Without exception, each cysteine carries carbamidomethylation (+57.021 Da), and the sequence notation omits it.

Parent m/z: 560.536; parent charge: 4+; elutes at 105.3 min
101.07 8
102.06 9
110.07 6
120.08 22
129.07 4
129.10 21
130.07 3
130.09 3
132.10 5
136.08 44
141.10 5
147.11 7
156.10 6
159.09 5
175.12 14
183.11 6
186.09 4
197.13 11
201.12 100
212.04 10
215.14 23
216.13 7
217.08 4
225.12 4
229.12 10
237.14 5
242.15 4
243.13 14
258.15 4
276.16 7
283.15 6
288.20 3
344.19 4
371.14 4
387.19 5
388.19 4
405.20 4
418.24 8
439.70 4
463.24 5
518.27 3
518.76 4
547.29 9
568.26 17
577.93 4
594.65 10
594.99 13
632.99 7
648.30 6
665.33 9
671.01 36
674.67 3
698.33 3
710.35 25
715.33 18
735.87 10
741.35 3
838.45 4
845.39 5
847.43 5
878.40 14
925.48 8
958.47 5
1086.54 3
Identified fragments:
- 175.12: y1
- 418.24: y4
- 547.29: y5
- 710.35: y6
- 838.45: y7
- 925.48: y8
- 463.24: y8 2+
- 594.65: y15 3+
- 632.99: y16 3+
- 671.01: y17 3+
- 229.12: b2
- 344.19: y3-NH3
- 518.27: y9-H2O 2+
- 518.76: y9-NH3 2+
- 201.12: a2
- 216.13: internal SK
- 242.15: internal LQ
- 101.07: immonium Q
- 102.06: immonium E
- 120.08: immonium F
- 136.08: immonium Y
- 594.99: y15 3+ isotope
Sequence: DINDNRPTFLQSKYEGSVR
How sure: 99%
PTMs: none
Chemical formula: C96H151N29O33
Monoisotopic mass: 2238.1029 Da
Cleavages seen: 9 of 18
Protein match: Cadherin-17 (CDH17, Q12864)
Position in protein: 118-136
Precursor neutral mass: 2238.115 Da

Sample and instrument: Sample: Homo sapiens. Proteins were digested with trypsin. The fragments were produced by HCD.